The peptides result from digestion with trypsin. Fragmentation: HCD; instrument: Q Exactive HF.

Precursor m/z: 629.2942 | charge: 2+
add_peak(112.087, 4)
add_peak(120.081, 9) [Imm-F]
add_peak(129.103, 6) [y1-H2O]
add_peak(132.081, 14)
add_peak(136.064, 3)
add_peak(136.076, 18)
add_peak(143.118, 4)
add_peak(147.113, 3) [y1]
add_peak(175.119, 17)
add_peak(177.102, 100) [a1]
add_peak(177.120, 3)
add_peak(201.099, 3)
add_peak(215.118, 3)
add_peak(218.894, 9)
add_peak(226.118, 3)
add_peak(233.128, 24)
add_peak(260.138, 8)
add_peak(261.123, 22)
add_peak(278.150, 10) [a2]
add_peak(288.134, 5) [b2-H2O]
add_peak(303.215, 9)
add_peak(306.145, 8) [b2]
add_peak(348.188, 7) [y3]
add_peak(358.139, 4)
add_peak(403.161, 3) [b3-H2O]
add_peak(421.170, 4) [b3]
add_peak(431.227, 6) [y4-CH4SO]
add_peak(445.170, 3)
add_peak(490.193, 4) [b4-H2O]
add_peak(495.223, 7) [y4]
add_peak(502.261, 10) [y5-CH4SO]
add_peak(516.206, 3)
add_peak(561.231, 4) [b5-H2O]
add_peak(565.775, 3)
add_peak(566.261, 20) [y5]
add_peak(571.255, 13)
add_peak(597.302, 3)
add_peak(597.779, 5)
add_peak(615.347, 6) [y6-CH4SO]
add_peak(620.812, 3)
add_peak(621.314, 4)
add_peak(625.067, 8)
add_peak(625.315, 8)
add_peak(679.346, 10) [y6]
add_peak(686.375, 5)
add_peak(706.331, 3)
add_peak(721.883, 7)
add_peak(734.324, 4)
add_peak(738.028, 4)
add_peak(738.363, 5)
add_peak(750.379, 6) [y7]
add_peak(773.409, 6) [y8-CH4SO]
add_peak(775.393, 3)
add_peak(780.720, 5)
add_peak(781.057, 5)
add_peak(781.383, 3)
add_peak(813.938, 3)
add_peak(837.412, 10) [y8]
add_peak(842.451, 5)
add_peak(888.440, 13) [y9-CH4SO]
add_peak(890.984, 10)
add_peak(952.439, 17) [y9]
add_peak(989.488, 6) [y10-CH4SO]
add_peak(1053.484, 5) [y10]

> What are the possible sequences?
(+57.02)-FTDSAIAM(+15.99)NSK [probable, 85%]; or something unlisted [unlikely, 15%]

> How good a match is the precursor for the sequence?
m/z calculated: 629.2926. Resulting error: +2.5 ppm.

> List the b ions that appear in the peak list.
b2 and b3.